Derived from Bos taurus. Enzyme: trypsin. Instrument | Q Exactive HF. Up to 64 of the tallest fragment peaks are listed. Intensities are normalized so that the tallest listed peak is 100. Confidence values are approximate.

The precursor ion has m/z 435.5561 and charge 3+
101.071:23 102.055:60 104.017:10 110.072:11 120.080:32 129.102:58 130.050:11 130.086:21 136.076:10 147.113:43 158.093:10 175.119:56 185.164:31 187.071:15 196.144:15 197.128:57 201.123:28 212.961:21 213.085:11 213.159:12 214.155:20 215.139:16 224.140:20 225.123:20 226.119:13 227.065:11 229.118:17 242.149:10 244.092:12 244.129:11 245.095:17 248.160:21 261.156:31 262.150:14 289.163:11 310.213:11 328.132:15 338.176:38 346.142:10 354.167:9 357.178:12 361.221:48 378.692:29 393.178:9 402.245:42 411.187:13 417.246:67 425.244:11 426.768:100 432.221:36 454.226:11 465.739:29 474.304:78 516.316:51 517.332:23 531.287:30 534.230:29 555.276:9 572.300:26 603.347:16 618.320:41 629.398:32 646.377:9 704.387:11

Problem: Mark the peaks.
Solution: y1 at 175.119; y2 at 262.150; y3 at 361.221; y4 at 474.304; y5 at 603.347; y6 at 704.387; b2 at 229.118; b3 at 357.178; b4 at 454.226; y1-NH3 at 158.093; y8-H2O(2+) at 465.739; a2 at 201.123; int. PM[+15.9949]T-H2O at 328.132; int. PM[+15.9949]T at 346.142; imm Q at 101.071; imm E at 102.055

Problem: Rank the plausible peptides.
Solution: LDQPM[+15.9949]TEIVSR
Certainty: high, 99%